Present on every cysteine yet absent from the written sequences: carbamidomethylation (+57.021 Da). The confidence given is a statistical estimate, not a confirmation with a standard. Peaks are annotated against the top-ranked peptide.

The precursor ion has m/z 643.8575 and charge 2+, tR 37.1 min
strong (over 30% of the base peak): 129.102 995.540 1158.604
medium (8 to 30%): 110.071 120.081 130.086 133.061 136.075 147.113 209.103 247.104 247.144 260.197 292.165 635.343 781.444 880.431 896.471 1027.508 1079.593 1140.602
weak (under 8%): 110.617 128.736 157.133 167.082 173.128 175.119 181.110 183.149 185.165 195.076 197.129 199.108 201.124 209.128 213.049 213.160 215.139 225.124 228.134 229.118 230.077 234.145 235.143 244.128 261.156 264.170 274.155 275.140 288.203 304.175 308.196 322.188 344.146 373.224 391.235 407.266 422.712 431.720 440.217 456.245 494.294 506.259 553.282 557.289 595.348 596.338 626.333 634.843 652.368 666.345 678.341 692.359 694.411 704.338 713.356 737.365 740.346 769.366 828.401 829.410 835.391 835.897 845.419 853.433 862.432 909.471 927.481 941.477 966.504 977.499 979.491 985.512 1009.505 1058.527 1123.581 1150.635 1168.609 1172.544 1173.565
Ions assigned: 147.113: y1+ +K | 260.197: y2+ +L | 407.266: y3+ +F | 494.294: y4+ +S | 595.348: y5+ +T | 694.411: y6+ +V | 781.444: y7+ +S | 896.471: y8+ +D | 995.540: y9+ +V | 1158.604: y10+ +Y | 292.165: b2+ +KY | 391.235: b3+ +V | 506.259: b4+ +D | 692.359: b6+ +SV | 880.431: b8+ +TS | 1027.508: b9+ +F | 1140.602: b10+ +L | 129.102: y1-H2O+ | 130.086: y1-NH3+ | 274.155: b2-H2O+ | 275.140: b2-NH3+ | 373.224: b3-H2O+ | 862.432: b8-H2O+ | 431.720: b8-H2O++ | 1009.505: b9-H2O+ | 264.170: a2+ | 634.843: p-H2O++ | 635.343: p-NH3++ | 173.128: internal VT-CO | 201.124: internal VT | 120.081: immonium F | 136.075: immonium Y
Peptide call: KYVDSVTSFLK
Conf.: 90%
Mods: none; Mass error: +6.7 ppm; Matched intensity: 63%; Bonds covered: 10 of 10; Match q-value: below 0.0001; Measured neutral mass: 1285.700 Da
Looks chimeric with: HALIIYDDLSK, charge 2, m/z 644.35; its peaks: 209.103: b2+ | 234.145: y2+ | 322.188: b3+ | 740.346: y6+ | 853.433: y7+ | 941.477: b8+ | 1079.593: y9+ | 1150.635: y10+

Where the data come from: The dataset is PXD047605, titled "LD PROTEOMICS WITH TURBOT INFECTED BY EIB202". The sample is from Scophthalmus maximus. The sample: material: liver lipid droplets; time: 48 hours post-injection; treatment: PBS injection (control). For digestion, trypsin was used. For these measurements the instrument was Q Exactive HF and fragmentation was done by HCD.